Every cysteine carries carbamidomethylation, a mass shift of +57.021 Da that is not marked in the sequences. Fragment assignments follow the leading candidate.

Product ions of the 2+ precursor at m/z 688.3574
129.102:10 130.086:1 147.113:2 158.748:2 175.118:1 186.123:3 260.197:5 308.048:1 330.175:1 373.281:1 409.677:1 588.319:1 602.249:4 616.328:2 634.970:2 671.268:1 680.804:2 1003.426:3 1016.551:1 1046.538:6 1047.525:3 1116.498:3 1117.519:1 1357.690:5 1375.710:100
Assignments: y1 at 147.113, y2 at 260.197, y3 at 373.281, y10 at 1046.538, y12^2+ at 616.328, b4 at 330.175, b11 at 1003.426, b12 at 1116.498, y1-H2O at 129.102, y1-NH3 at 130.086, b8-NH3 at 671.268, precursor at 1375.710
Proposed peptide: SGGKGGEDESVILK [90%]
Modifications: none
Elemental formula: C57H98N16O23
Precursor error: +0.9 ppm
Neutral mass: 1374.700 Da
Order taken from the database: S1-G2, G3-K4, G5-V11

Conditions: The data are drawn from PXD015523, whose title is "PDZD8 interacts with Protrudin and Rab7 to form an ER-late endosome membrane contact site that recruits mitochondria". The sample was sourced from Homo sapiens. The study identifies interaction partners of the ER protein PDZD8 and of Protrudin (ZFYVE27) to characterise an ER–late endosome membrane contact site. Endogenous proteins were immunoprecipitated from crosslinked HCT116 cells with anti-PDZD8 or anti-Protrudin antibodies, or without antibody as control, in three biological replicates each, and analysed by label-free mass spectrometry. Sample conditions: strain: HCT116; material: cells; treatment: DSP crosslinking; extract: immunoprecipitation, on-bead tryptic digest. Proteins were subjected to digestion with trypsin. The mass spectrometer was Q Exactive Plus. Charge deconvolution was applied to those fragments whose charge was readable.